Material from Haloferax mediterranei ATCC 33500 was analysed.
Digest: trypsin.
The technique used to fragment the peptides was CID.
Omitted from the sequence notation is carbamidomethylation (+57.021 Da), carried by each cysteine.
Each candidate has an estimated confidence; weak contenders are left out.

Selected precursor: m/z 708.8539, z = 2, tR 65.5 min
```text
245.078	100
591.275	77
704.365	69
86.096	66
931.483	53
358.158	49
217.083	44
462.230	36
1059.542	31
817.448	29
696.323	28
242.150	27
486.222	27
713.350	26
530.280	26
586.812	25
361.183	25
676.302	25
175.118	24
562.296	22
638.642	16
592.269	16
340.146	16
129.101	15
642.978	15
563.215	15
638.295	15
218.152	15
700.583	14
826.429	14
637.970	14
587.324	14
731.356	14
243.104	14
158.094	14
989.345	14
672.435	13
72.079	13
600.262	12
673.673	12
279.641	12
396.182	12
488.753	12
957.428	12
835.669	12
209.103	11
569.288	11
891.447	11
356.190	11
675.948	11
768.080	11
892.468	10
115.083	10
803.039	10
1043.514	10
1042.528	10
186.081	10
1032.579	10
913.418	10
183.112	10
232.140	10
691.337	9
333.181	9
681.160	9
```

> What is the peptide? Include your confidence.
DEIQNLIETGER 0.99

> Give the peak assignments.
- L/I immonium, 86.096
- y1-NH3, 158.094
- y1, 175.118
- a2, 217.083
- int(IQ), 242.150
- b2, 245.078
- b3-H2O, 340.146
- int(IQN), 356.190
- b3, 358.158
- y3, 361.183
- y4, 462.230
- b4, 486.222
- y9++, 530.280
- y10++, 586.812
- y5, 591.275
- b5, 600.262
- b6-NH3, 696.323
- y6, 704.365
- b6, 713.350
- y7, 817.448
- b7, 826.429
- y8, 931.483
- y9-NH3, 1042.528
- y9, 1059.542